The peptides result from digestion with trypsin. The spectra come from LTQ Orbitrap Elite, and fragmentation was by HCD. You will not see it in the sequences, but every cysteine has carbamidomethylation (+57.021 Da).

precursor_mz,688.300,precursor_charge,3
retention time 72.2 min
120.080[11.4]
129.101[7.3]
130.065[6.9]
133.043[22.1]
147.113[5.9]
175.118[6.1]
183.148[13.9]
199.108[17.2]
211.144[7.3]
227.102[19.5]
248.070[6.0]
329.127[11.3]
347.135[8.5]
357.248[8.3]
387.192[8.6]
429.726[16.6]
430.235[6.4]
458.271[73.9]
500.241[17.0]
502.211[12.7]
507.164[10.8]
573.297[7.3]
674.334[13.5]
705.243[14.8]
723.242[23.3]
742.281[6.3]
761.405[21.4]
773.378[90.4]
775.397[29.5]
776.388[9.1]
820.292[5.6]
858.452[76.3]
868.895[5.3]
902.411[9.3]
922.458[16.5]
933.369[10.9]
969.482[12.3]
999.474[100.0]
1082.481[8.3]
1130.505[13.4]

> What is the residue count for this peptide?
18 amino acid residues.

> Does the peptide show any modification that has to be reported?
Nope.

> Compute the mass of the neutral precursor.
From (m/z − 1.00728) × 3 we get 2061.878 Da.

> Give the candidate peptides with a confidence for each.
CSVCSEPIMPEPGRDETV
Match confidence: 0.99

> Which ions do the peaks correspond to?
- y9, 999.47
- y7, 773.38
- b6, 723.24
- a1, 133.04
- internal EP, 227.10
- internal EP-CO, 199.11
- y9++, 500.24
- b6-H2O, 705.24
- internal PI-CO, 183.15
- y10, 1130.51
- b3-H2O, 329.13
- b8, 933.37
- b4, 507.16
- y8, 902.41
- y7++, 387.19
- b3, 347.14
- internal PI, 211.14
- b2, 248.07
- b7, 820.29

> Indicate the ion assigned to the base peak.
At m/z 999.474: y9, corresponding to the last 9 residues (PEPGRDETV), charge 1+.

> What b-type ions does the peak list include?
b2, b3, b4, b6, b7 and b8.

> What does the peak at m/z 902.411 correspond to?
At m/z 902.411: y8, corresponding to the last 8 residues (EPGRDETV), charge 1+.

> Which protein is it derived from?
Zyxin (ZYX, Q15942), residues 504 to 521.